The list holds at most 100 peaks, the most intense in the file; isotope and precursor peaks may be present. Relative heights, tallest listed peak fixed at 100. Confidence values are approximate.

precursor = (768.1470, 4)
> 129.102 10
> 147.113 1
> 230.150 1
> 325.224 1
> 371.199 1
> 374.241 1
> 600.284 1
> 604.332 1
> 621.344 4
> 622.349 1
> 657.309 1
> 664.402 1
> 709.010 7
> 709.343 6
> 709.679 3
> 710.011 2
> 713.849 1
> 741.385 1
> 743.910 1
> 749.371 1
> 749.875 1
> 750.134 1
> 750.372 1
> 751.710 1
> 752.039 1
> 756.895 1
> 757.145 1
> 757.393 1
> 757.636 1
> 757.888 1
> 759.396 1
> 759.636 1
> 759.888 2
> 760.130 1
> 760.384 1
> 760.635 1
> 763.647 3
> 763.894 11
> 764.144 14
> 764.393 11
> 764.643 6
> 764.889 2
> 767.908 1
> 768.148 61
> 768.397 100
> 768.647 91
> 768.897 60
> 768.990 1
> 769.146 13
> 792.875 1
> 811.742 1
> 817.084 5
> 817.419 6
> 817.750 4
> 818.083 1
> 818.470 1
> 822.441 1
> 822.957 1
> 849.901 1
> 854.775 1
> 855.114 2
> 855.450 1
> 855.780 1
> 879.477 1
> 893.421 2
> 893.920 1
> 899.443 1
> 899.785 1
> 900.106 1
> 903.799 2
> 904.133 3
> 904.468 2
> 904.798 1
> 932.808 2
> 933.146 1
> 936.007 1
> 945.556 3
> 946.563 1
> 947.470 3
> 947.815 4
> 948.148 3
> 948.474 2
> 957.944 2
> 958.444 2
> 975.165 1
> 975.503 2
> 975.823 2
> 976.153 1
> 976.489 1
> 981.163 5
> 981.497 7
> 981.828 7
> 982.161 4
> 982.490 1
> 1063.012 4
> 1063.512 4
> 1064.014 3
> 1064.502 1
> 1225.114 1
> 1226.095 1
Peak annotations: 768.397 = p⁴⁺ iso1, 768.647 = p⁴⁺ iso2, 768.148 = p⁴⁺, 768.897 = p⁴⁺ iso3, 764.144 = p-NH3⁴⁺ iso1, 763.894 = p-NH3⁴⁺, 764.393 = p-NH3⁴⁺ iso2, 129.102 = y1-H2O, 981.497 = y26³⁺ iso1, 709.010 = y19³⁺, 981.828 = y26³⁺ iso2, 764.643 = p-NH3⁴⁺ iso3, 709.343 = y19³⁺ iso1, 817.419 = y22³⁺ iso1, 817.084 = y22³⁺, 981.163 = y26³⁺, 621.344 = b5, 1063.512 = y19²⁺ iso1, 982.161 = y26³⁺ iso3, 817.750 = y22³⁺ iso2, 1063.012 = y19²⁺, 709.679 = y19³⁺ iso2, 904.133 = y24³⁺ iso1, 763.647 = p-H2O⁴⁺, 947.470 = y25³⁺, 1064.014 = y19²⁺ iso2, 945.556 = b8, 855.114 = y23³⁺ iso1, 893.421 = y16²⁺, 904.468 = y24³⁺ iso2, 975.503 = b26³⁺ iso1, 957.944 = y17²⁺, 958.444 = y17²⁺ iso1, 903.799 = y24³⁺, 710.011 = y19³⁺ iso3, 893.920 = y16²⁺ iso1, 230.150 = b2, 749.371 = y13²⁺, 855.450 = y23³⁺ iso2, 818.083 = y22³⁺ iso3, 946.563 = b8 iso1, 604.332 = y5, 751.710 = y20³⁺, 899.785 = b24³⁺ iso1, 854.775 = y23³⁺, 822.441 = b15²⁺, 325.224 = internal-PVK, 752.039 = y20³⁺ iso1, 975.165 = b26³⁺, 849.901 = y15²⁺, 622.349 = b5 iso1, 147.113 = y1, 741.385 = y6, 657.309 = y11²⁺, 750.372 = y13²⁺ iso2, 792.875 = y14²⁺, 600.284 = y10²⁺, 899.443 = b24³⁺, 749.875 = y13²⁺ iso1, 855.780 = y23³⁺ iso3, 904.798 = y24³⁺ iso3, 1225.114 = y22²⁺, 371.199 = y6²⁺, 713.849 = y12²⁺, 664.402 = internal-PVKPLE, 374.241 = y3, 936.007 = b17²⁺
Proposed peptide: KTMFLPVKPLESNSALNSQNEHTEVQK
Probability: 99%
Elemental formula: C133H217N37O44S
Bond coverage: 19 of 26
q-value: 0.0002
From protein: Pre-mRNA-splicing factor cwf28 (cwf28, O43031)
Location: 247-273
Taxon: Schizosaccharomyces pombe
Neutral mass: 3068.559 Da

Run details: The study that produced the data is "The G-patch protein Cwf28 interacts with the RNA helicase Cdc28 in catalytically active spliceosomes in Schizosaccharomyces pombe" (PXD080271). The sample was taken from Schizosaccharomyces pombe. Recorded for this sample: strain: h- cwf28-TAP::KanMX4; genotype: Cwf28 C-terminally TAP-tagged; material: tandem affinity purification eluate from cells; treatment: bait: Cwf28-TAP; medium: YE + 5S, 32 °C; extract: tandem affinity purification, tryptic digest. Digested with trypsin. Peptides were fragmented with HCD and the spectra were recorded on LTQ Orbitrap Elite.